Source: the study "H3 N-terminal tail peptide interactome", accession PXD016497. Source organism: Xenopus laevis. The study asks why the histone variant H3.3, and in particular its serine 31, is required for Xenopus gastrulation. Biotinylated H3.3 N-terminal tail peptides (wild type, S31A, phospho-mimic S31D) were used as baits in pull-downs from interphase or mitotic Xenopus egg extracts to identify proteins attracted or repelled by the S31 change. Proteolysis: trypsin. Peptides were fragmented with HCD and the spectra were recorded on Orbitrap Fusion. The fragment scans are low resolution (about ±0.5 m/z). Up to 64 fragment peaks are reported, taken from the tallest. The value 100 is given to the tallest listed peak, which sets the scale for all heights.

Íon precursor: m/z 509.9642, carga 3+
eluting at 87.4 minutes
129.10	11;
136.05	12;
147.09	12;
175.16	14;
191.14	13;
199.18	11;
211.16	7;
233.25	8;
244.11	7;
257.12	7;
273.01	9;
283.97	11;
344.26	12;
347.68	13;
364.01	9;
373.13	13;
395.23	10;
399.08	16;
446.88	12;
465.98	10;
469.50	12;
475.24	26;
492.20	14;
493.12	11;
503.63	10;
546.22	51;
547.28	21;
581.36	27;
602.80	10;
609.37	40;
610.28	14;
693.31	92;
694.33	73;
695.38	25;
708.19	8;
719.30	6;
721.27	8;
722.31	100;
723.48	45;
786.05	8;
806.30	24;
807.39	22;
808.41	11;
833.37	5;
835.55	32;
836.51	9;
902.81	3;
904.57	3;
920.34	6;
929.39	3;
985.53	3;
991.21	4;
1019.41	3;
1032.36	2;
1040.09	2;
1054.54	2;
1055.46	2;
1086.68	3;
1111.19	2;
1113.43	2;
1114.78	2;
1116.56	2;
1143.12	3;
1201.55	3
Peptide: ERLPLLIFANWR 98%
PTMs: none | Calculated mass: 1526.8722 Da | Error: -0.9 ppm | Bonds covered: 7 of 11 | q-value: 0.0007 | Species: Xenopus laevis | Precursor neutral mass: 1526.871 Da | Stretches of unproven order: E1-L3, P4-L5, N10-W11
Identified fragments:
175.16,y1
399.08,b3
475.24,y3
492.20,b8++
546.22,y4
547.28,y4 iso1
581.36,a5
609.37,b5
610.28,b5 iso1
693.31,y5
722.31,b6
723.48,b6 iso1
806.30,y6
835.55,b7
836.51,b7 iso1